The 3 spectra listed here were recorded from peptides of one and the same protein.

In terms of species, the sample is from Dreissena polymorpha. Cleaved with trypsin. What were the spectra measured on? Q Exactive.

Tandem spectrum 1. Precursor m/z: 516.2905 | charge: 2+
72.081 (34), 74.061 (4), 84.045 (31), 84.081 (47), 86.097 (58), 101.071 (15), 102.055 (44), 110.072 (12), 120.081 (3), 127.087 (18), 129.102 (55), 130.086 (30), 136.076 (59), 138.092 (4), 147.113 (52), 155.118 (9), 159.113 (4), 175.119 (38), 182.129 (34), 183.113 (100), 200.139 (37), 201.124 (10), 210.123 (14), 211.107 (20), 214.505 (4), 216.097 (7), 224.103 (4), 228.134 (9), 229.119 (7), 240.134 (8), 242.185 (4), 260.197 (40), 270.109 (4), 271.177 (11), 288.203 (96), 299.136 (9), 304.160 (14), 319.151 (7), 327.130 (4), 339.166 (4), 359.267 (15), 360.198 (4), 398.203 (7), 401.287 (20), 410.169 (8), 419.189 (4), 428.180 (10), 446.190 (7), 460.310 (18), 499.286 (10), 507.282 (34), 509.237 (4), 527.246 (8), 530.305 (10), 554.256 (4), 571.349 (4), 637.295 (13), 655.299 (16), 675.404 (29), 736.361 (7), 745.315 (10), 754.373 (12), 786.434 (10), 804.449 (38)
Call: QVESQTVLK
Est. probability: 0.99
Peaks accounted for: 72.08 [immonium V] | 74.06 [immonium T] | 84.05 [immonium E-H2O] | 84.08 [immonium K-NH3] | 86.10 [immonium L/I] | 101.07 [a1] | 102.06 [immonium E] | 129.10 [y1-H2O] | 130.09 [y1-NH3] | 147.11 [y1] | 200.14 [a2] | 210.12 [b2-H2O] | 211.11 [b2-NH3] | 228.13 [b2] | 242.19 [y2-H2O] | 260.20 [y2] | 339.17 [b3-H2O] | 359.27 [y3] | 446.19 [internal-ESQT] | 460.31 [y4] | 507.28 [p-H2O(2+)] | 554.26 [b5-H2O] | 571.35 [y5-NH3] | 655.30 [b6-H2O] | 675.40 [y6] | 754.37 [b7-H2O] | 786.43 [y7-H2O] | 804.45 [y7]

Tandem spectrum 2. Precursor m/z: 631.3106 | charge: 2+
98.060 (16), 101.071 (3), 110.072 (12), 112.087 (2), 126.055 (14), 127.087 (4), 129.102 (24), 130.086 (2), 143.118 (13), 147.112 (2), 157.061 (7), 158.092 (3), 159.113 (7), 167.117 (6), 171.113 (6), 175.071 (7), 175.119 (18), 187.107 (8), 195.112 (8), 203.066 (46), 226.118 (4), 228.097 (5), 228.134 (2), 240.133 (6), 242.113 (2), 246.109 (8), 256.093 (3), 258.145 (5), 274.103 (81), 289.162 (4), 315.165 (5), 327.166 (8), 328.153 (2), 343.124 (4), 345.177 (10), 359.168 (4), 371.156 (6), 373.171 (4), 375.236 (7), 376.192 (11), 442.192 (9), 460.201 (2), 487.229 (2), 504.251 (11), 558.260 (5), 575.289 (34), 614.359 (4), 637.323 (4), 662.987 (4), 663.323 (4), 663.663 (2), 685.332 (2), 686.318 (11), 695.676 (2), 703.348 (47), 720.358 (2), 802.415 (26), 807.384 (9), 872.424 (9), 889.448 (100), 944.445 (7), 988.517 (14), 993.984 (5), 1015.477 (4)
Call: SDAVSVQAQSNR
Est. probability: 0.99
Peaks accounted for: 101.07 [immonium Q] | 112.09 [immonium R-NH3] | 143.12 [internal-AV-CO] | 158.09 [y1-NH3] | 159.11 [internal-VS-CO] | 171.11 [internal-AV] | 175.07 [a2] | 175.12 [y1] | 187.11 [internal-VS] | 203.07 [b2] | 228.13 [internal-VQ] | 240.13 [internal-AVS-H2O] | 246.11 [a3] | 256.09 [b3-H2O] | 258.15 [internal-AVS] | 274.10 [b3] | 289.16 [y2] | 315.17 [internal-SVQ] | 345.18 [a4] | 359.17 [y3-NH3] | 373.17 [b4] | 376.19 [y3] | 442.19 [b5-H2O] | 460.20 [b5] | 487.23 [y4-NH3] | 504.25 [y4] | 558.26 [y5-NH3] | 575.29 [y5] | 685.33 [y6-H2O] | 686.32 [y6-NH3] | 703.35 [y6] | 802.42 [y7] | 872.42 [y8-NH3] | 889.45 [y8] | 988.52 [y9]

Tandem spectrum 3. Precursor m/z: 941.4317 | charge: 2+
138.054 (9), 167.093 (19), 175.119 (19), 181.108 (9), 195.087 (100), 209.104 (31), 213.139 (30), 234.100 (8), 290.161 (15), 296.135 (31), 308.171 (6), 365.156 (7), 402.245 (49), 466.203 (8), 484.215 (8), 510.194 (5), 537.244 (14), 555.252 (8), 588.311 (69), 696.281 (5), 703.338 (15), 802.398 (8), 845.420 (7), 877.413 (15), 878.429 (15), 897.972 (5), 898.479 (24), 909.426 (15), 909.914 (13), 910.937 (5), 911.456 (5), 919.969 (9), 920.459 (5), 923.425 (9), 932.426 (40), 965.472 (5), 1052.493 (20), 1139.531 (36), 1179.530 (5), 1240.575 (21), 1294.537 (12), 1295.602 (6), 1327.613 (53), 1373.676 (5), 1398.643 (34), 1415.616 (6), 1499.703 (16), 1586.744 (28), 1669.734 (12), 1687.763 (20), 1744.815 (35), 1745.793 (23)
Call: HGTSTASTSSYVDADNLR
Est. probability: 0.99
Peaks accounted for: 167.09 [a2] | 175.12 [y1] | 195.09 [b2] | 296.14 [b3] | 365.16 [b4-H2O] | 402.25 [y3] | 466.20 [b5-H2O] | 484.22 [b5] | 537.24 [b6-H2O] | 555.25 [b6] | 588.31 [y5] | 703.34 [y6] | 802.40 [y7] | 932.43 [p-H2O(2+)] | 965.47 [y8] | 1052.49 [y9] | 1139.53 [y10] | 1179.53 [b12] | 1240.58 [y11] | 1294.54 [b13] | 1327.61 [y12] | 1398.64 [y13] | 1499.70 [y14] | 1586.74 [y15] | 1687.76 [y16] | 1744.82 [y17]

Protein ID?
DH domain-containing protein (DPMN_124233, A0A9D4JS03).

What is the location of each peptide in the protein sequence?
SDAVSVQAQSNR (486-497), QVESQTVLK (552-560), HGTSTASTSSYVDADNLR (1039-1056).

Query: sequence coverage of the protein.
Together they cover 39 out of 1390 residues (3%).